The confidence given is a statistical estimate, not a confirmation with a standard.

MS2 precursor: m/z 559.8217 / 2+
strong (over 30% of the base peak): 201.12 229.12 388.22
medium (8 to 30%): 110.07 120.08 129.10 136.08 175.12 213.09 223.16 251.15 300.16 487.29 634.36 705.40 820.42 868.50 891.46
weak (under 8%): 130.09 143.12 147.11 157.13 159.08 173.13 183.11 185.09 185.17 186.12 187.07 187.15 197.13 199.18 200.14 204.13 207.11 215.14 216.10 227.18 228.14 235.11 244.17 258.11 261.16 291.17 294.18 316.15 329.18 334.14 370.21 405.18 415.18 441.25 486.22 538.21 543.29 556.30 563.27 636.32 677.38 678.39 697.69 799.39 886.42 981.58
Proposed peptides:
  HITVVQFFK (0.55)
  something else (0.45)
Neutral mass: 1117.629 Da
Fragment ions: H immonium 110.07; F immonium 120.08; y1-H2O 129.10; y1-NH3 130.09; y1 147.11; a2 223.16; b2 251.15; y2 294.18; y3 441.25; b6 678.39; y7 868.50; y8 981.58

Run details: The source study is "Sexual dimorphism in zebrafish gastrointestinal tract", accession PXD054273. Source organism: Danio rerio. Label-free proteomics of the zebrafish gastrointestinal tract to identify proteins underlying sexual dimorphism in digestion, absorption and drug metabolism. Sample conditions: material: gastrointestinal tract. The proteins were cleaved with trypsin. Precursors were fragmented using HCD; instrument: Q Exactive HF.